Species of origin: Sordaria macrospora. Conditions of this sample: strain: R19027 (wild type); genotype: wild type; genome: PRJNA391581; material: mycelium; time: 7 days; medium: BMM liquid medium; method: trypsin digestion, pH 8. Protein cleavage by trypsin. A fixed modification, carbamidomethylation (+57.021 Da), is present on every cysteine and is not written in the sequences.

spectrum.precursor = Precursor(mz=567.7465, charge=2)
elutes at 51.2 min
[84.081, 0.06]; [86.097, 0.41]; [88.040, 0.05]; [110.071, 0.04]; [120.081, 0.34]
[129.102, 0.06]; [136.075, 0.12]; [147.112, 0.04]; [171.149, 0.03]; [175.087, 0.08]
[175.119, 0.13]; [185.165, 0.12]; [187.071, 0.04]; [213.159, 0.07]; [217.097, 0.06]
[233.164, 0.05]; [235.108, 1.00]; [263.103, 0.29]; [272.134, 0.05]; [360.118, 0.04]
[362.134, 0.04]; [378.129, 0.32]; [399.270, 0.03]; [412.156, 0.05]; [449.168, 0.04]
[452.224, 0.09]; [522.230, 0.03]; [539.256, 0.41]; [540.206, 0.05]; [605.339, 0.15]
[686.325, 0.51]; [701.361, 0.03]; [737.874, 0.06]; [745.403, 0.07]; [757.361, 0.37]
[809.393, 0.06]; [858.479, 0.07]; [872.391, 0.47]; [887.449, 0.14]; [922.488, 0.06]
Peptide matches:
1. DFDAFSYNR: 99%
Mods: none | Monoisotopic mass: 1133.4778 Da | Precursor mass error: +0.6 ppm | Bonds covered: 6 of 8 | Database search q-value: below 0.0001 | Protein match: tyrosinase (SMACR_01459, A0A8S8ZTB1) | Species: Sordaria macrospora | Measured neutral mass: 1133.478 Da | Residues the ladder does not order: D1-F2, Y7-N8
Peaks accounted for: a1 at 88.04, imm. F at 120.08, imm. Y at 136.08, y1 at 175.12, int(DA) at 187.07, a2 at 235.11, b2 at 263.10, y2-17 at 272.13, b3-18 at 360.12, b3 at 378.13, b4 at 449.17, y3 at 452.22, y4-17 at 522.23, y4 at 539.26, y5 at 686.33, y6 at 757.36, y7 at 872.39